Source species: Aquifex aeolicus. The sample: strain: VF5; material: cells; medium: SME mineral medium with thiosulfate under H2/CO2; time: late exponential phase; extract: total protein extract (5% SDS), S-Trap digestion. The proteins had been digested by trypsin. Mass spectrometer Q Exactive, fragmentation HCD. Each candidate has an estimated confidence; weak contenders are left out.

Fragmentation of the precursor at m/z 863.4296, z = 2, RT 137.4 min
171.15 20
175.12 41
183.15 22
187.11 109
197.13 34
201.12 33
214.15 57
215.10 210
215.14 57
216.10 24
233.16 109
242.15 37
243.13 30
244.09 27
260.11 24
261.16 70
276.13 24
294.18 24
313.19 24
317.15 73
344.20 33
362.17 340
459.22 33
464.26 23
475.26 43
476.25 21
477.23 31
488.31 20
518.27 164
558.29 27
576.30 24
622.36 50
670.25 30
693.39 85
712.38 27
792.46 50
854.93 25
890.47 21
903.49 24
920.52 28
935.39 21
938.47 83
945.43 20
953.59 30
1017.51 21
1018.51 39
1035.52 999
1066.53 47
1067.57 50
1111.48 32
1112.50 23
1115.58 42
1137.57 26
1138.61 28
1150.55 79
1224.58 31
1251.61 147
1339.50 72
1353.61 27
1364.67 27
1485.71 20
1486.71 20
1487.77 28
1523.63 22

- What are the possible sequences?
  DVFITDPPETFAAFR - 0.99

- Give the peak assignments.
  y1 175.12 | a2 187.11 | int. IT-H2O 197.13 | b2 215.10 | int. IT 215.14 | int. FI-CO 233.16 | int. FI 261.16 | b3 362.17 | y4 464.26 | b4 475.26 | int. FITD 477.23 | y9++ 518.27 | b5-H2O 558.29 | y6 712.38 | y8 938.47 | y9-H2O 1017.51 | y9-NH3 1018.51 | y9 1035.52 | y10 1150.55 | y11 1251.61

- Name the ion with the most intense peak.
  The m/z 1035.52 peak is y9, meaning the last 9 residues (PPETFAAFR), charge 1+.

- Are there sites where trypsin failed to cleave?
  None were missed.

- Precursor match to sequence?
  Using the theoretical m/z of 863.4278, one obtains an error of +2.1 ppm.